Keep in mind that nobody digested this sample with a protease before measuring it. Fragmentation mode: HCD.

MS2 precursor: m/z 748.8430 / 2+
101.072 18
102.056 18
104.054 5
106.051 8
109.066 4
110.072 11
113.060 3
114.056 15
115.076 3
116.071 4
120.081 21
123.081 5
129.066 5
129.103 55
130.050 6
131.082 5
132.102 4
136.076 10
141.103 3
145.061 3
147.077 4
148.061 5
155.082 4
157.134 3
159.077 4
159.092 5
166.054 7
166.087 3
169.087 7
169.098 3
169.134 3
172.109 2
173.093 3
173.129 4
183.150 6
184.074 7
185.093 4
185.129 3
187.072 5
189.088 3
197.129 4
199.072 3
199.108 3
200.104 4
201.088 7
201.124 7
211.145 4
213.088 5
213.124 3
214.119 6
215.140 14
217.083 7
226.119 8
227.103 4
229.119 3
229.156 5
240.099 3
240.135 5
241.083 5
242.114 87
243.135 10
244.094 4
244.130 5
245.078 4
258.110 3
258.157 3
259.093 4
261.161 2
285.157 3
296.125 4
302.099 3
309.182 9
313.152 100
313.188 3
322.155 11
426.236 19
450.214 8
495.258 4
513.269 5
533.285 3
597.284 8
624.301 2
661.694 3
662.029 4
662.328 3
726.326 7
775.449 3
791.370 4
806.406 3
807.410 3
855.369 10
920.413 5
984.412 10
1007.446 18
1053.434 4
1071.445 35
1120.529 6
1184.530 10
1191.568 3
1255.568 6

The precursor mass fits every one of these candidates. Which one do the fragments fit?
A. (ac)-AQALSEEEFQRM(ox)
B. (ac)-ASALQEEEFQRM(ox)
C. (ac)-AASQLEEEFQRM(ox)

A - (ac)-AQALSEEEFQRM(ox).

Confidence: 99%
Annotation:
imm. Q: 101.072
imm. E: 102.056
imm. M: 104.054
b1: 114.056
imm. F: 120.081
AL-CO internal: 157.134
y1: 166.054
QA-CO internal: 172.109
LS-CO internal: 173.129
AL internal: 185.129
SE-CO internal: 189.088
SE-H2O internal: 199.072
QA internal: 200.104
LS internal: 201.124
a2: 214.119
SE internal: 217.083
EE-H2O internal: 241.083
b2: 242.114
y2-CH4SO: 258.157
EE internal: 259.093
a3: 285.157
b3-NH3: 296.125
b3: 313.152
QAL internal: 313.188
y2: 322.155
b4: 426.236
y3: 450.214
b5-H2O: 495.258
b5: 513.269
y4-CH4SO: 533.285
y4: 597.284
b6-H2O: 624.301
y5-CH4SO: 662.328
y5: 726.326
y6-CH4SO: 791.370
y6: 855.369
y7-CH4SO: 920.413
y7: 984.412
y8-CH4SO: 1007.446
y8-H2O: 1053.434
y8: 1071.445
y9-CH4SO: 1120.529
y9: 1184.530
y10-CH4SO: 1191.568
y10: 1255.568